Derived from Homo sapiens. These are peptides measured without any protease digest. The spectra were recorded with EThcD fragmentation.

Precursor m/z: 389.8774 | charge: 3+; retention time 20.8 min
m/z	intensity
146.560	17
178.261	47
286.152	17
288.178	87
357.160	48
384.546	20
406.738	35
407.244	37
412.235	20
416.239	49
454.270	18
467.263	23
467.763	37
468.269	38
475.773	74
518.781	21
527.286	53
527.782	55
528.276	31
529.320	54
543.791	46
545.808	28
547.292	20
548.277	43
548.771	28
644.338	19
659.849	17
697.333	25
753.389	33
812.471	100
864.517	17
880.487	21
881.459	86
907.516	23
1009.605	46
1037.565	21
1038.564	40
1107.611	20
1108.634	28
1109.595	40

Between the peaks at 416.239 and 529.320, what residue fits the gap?
The residue mass of leucine or isoleucine (L/I) is 113.084, which matches the gap of 113.081.

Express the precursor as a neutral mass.
By the relation M = (m/z − 1.00728) × 3, M is 1166.610 Da.

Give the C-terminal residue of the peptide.
Leucine or isoleucine [L/I].

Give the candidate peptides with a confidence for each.
NRQIRQHCL
Probability correct: 99%

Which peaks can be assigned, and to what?
| m/z | ion |
|---|---|
| 527.286 | y8++ |
| 753.389 | z6+ |
| 881.459 | z7+ |
| 1037.565 | z8+ |
| 467.263 | b7++ |
| 288.178 | c2+ |
| 416.239 | c3+ |
| 529.320 | c4+ |
| 407.244 | c6++ |
| 475.773 | c7++ |
| 518.781 | y8-NH3++ |
| 357.160 | z3+H+ |
| 1038.564 | z8+H+ |
| 812.471 | c6-H+ |

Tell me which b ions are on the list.
b7.

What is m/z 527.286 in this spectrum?
The peak at m/z 527.286 is assigned to y8++, which represents the last 8 residues (RQIRQHCL), charge 2+.